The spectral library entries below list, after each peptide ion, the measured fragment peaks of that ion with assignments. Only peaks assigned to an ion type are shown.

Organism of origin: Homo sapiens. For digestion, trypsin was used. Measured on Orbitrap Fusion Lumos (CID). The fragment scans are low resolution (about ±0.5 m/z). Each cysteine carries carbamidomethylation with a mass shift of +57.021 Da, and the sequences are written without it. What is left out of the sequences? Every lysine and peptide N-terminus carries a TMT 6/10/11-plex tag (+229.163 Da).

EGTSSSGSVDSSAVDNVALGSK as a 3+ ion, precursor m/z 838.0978
376.30 / 163 y1+
463.35 / 201 y2+
502.35 / 88 y3-H2O+
517.40 / 25 b3+
520.38 / 485 y3+
521.24 / 31 y3+ isotope
604.44 / 20 b4+
615.40 / 25 y4-H2O+
633.50 / 172 y4+
673.43 / 29 b5-H2O+
682.44 / 100 b13-H2O++
686.48 / 64 y5-H2O+
691.40 / 54 b5+
704.52 / 313 y5+
705.50 / 27 y5+ isotope
740.91 / 76 b14++
778.38 / 18 b6+
803.45 / 28 y6+
855.48 / 41 b16++
896.04 / 75 b17-H2O++
905.06 / 999 b17++
917.68 / 27 y7+
922.42 / 31 b8+
931.76 / 161 b18-H2O++
940.59 / 519 b18++
988.20 / 113 b19-H2O++
997.10 / 476 b19++
1021.52 / 86 b9+
1022.52 / 26 b9+ isotope
1025.60 / 273 b20++
1032.65 / 71 y8+
1131.77 / 35 y9+
1136.55 / 24 b10+
1223.64 / 29 b11+
1310.58 / 19 b12+
1381.67 / 35 b13+
1480.75 / 53 b14+
1595.74 / 24 b15+
Chance of being right: 0.99